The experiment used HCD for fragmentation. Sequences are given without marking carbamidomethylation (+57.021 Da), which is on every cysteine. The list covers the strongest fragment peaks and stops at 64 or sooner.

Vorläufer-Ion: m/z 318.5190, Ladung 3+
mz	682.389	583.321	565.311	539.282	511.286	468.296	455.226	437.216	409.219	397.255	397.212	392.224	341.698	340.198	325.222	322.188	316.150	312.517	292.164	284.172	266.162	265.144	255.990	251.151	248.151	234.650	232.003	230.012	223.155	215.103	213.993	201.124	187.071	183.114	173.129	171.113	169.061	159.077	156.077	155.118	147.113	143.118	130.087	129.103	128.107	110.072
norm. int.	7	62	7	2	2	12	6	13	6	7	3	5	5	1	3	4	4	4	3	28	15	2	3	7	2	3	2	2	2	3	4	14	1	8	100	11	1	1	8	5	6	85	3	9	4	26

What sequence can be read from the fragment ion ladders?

The precursor sits at m/z 318.5190 with charge 3+, so the neutral mass is 952.535 Da.

y series, read from the C-terminus, beginning at water plus a proton (19.018):
y1 147.113: +128.095 = K
y2 284.172: +137.059 = H
y3 397.255: +113.083 = L/I
y4 468.296: +71.041 = A
y5 583.321: +115.025 = D
y6 682.389: +99.068 = V
From the last y ion to the whole peptide (MH+): 271.15 = a gap, not read here

These steps get as far as <271.15>VDALHK, leaving the gaps open. Leu and Ile weigh the same, so both are written L.

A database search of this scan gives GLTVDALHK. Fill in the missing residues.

271.15 = GLT (calculated 271.153)
Total: 952.534 Da calculated, 952.535 Da from the precursor.

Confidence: 0.99
Peak annotations:
m/z 110.072: imm. H
m/z 129.103: y1-H2O
m/z 130.087: y1-NH3
m/z 143.118: a2
m/z 147.113: y1
m/z 159.077: internal DA-CO
m/z 171.113: b2
m/z 173.129: internal TV-CO
m/z 183.114: internal TV-H2O
m/z 187.071: internal DA
m/z 201.124: internal TV
m/z 215.103: internal VD
m/z 223.155: internal LH-CO
m/z 234.650: y4++
m/z 251.151: internal LH
m/z 266.162: y2-H2O
m/z 284.172: y2
m/z 292.164: y5++
m/z 312.517: precursor-H2O+++
m/z 316.150: internal TVD
m/z 322.188: internal ALH
m/z 341.698: y6++
m/z 392.224: y7++
m/z 397.255: y3
m/z 437.216: internal DALH
m/z 468.296: y4
m/z 539.282: b6-H2O
m/z 565.311: y5-H2O
m/z 583.321: y5
m/z 682.389: y6